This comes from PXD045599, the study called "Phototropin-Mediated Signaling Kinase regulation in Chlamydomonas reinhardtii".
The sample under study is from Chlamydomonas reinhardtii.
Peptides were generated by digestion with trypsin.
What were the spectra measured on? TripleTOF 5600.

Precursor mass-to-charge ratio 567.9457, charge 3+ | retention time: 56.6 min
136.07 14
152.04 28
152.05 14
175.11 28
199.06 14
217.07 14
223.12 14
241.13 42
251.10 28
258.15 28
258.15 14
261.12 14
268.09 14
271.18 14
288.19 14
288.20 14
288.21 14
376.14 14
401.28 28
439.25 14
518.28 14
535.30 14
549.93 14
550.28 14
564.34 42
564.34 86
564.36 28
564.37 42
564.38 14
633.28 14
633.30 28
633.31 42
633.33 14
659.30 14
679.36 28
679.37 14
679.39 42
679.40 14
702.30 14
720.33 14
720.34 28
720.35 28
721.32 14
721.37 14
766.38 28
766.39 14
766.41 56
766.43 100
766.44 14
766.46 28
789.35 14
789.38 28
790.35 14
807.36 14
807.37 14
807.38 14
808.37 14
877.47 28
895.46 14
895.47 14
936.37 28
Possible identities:
- TRPYDSSESDYLIR [0.99]
Modified residues: none
Calculated mass: 1700.8006 Da
Precursor error: +8.6 ppm
Bond coverage: 9 of 13
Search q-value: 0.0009
Protein: Small ribosomal subunit protein uS4c (rps4, P48270)
Location: 55-68
Neutral mass: 1700.815 Da
Matched peaks: imm(Y) = 136.07, b2-NH3 = 241.13, b2 = 258.15, y2-NH3 = 271.18, y2 = 288.20, y3 = 401.28, y4 = 564.34, b5 = 633.30, y5 = 679.37, b6-H2O = 702.30, b6 = 720.33, y6 = 766.41, b7-H2O = 789.35, b7-H2O isotope = 790.35, b7 = 807.36, y7 = 895.46